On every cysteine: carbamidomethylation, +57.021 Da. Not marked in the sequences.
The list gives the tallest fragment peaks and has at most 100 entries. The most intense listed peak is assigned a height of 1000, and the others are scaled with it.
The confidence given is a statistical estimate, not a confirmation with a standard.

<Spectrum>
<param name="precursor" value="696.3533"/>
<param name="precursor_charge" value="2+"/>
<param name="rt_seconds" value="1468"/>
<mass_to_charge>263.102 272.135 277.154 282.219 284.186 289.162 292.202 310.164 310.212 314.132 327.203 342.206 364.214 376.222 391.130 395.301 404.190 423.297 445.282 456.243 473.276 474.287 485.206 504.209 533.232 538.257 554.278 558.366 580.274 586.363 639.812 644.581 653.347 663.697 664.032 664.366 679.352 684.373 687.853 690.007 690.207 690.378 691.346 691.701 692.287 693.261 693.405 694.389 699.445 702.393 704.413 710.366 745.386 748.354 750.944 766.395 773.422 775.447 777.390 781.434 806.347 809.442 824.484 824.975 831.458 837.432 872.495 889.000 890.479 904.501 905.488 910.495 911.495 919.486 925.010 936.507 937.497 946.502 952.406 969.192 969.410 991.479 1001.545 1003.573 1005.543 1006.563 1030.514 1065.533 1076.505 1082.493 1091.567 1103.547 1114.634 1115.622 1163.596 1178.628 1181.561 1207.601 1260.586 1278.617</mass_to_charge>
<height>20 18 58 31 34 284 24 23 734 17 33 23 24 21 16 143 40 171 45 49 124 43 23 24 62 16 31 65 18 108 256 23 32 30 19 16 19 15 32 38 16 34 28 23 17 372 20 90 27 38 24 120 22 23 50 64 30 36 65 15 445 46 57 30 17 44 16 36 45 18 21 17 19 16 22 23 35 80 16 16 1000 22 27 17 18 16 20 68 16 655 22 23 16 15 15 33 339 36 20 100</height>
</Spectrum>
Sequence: ICEVLASTSAANR (0.85)
Molecular formula: C56H98N18O21S
Calculated mass: 1390.6875 Da
Error: +3.3 ppm
Share of listed intensity explained: 11%
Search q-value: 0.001
Order not shown by the fragments: C2-V4, A6-S7, T8-A11, N12-R13
Annotated peaks: 289.162 is y2+, 639.812 is y12++, 1278.617 is y12+, 777.390 is y8+, 890.479 is y9+, 310.164 is y6++, 1103.547 is b11+, 272.135 is y2-NH3+
Further peaks fit a co-eluting peptide: LPVIYICENNR/2 at m/z 695.86, with 310.212 is b3+, 423.297 is b4+, 586.363 is b5+, 692.287 is y5+, 699.445 is b6+

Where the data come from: Proteins were proteolysed with trypsin. Instrument: Orbitrap Exploris 480, HCD.